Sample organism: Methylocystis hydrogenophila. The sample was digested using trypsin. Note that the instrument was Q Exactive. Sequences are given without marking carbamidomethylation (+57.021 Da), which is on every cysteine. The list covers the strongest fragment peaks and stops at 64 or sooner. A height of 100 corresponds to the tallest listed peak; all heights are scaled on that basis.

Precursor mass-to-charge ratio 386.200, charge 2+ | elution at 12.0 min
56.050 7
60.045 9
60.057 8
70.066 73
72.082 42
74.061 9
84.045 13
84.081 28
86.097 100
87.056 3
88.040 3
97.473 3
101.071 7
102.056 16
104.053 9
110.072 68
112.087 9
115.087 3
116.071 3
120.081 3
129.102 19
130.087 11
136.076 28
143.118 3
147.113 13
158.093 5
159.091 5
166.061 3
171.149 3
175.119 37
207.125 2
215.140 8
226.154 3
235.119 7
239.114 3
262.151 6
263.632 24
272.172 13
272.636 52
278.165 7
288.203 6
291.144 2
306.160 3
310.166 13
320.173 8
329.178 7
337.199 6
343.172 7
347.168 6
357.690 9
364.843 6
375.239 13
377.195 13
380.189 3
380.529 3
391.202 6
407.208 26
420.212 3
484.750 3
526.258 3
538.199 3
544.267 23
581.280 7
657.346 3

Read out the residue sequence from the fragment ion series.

In neutral form, the 2+ precursor at m/z 386.200 has a mass of 770.385 Da.

With water plus a proton (19.018) as the starting point, the y ladder from the C-terminus reads:
y1 175.119: +156.101 = R
y2 306.160: +131.041 = M
y3 407.208: +101.048 = T
y4 544.267: +137.059 = H
y5 657.346: +113.079 = L/I
Taking the last y ion from MH+ leaves 114.05 = a mass that would fit N, or G + G

Putting the steps together: [gap 114.05]LHTMR. This is not a full sequence. L = Leu or Ile.

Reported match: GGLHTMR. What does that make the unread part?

GG weighs 114.043, for the gap of 114.05.
Its calculated mass is 770.386 Da, and the precursor gives 770.385.

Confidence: 99%
Ion assignments: y1+ +R at 175.119 | y2+ +M at 306.160 | y3+ +T at 407.208 | y4+ +H at 544.267 | y4++ at 272.636 | y5+ +L at 657.346 | y5++ at 329.178 | y6++ +G at 357.690 | y1-NH3+ at 158.093 | y4-H2O+ at 526.258 | y4-H2O++ at 263.632 | y5-H2O++ at 320.173 | a2+ at 87.056 | p-H2O++ at 377.195 | HT internal at 239.114 | imm(T) at 74.061 | imm(L/I) at 86.097 | imm(M) at 104.053 | imm(H) at 110.072 | imm(R-NH3) at 112.087